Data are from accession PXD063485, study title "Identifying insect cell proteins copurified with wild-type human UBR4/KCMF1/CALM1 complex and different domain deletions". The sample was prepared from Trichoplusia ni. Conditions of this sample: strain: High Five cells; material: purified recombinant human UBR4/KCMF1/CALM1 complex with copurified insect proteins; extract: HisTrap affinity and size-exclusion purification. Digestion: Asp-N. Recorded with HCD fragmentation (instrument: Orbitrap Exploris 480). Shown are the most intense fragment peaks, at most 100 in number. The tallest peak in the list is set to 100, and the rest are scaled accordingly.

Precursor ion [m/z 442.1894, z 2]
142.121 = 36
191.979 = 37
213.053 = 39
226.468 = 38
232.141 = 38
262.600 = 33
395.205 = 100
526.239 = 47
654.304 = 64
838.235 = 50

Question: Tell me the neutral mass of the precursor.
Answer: (m/z − 1.00728) × 2 = 882.364 Da.

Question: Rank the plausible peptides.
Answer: DNQMYRG
Estimated probability: 0.99

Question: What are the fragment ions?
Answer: 213.053 (b2-NH3+), 232.141 (y2+), 395.205 (y3+), 526.239 (y4+), 654.304 (y5+)

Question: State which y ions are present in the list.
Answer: y2, y3, y4 and y5.